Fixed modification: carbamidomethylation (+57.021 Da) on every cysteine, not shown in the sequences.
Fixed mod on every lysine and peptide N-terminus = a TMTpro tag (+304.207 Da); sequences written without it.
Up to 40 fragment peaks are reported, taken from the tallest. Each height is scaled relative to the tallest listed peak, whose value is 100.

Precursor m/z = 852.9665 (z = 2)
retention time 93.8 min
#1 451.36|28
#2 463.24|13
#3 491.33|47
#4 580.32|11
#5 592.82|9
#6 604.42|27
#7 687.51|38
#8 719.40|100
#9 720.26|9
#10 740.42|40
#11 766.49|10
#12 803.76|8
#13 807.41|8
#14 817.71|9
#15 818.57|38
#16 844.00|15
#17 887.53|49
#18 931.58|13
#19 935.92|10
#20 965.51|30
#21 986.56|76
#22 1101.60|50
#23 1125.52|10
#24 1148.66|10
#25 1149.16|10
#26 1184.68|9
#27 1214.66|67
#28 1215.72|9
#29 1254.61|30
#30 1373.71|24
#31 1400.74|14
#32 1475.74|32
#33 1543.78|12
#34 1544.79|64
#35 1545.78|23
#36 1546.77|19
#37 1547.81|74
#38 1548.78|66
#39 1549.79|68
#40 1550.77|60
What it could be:
#1 WIDVFCEK, probability 0.99
Chemical formula: C67[13C]14H123N13[15N]4O20S | Mass error: -1.0 ppm | Explained intensity: 53% | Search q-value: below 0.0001 | Protein match: Imidazolonepropionase (hutI, A0A291Q9W4)
Assignments:
451.36: y1
463.24: a1
491.33: b1
580.32: y2
604.42: b2
719.40: b3
720.26: b3 iso1
740.42: y3
818.57: b4
844.00: prec-H2O 2+
887.53: y4
965.51: b5
986.56: y5
1101.60: y6
1125.52: b6
1214.66: y7
1215.72: y7 iso1
1254.61: b7

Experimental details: The sample material stems from Streptomyces formicae. Sample conditions: material: whole-cell biomass; medium: SFM agar; time: 5 days growth. Proteins were cut into peptides with trypsin. Precursors were fragmented using CID; instrument: Orbitrap Eclipse. Fragments were measured at unit resolution, so match them within 0.5 m/z.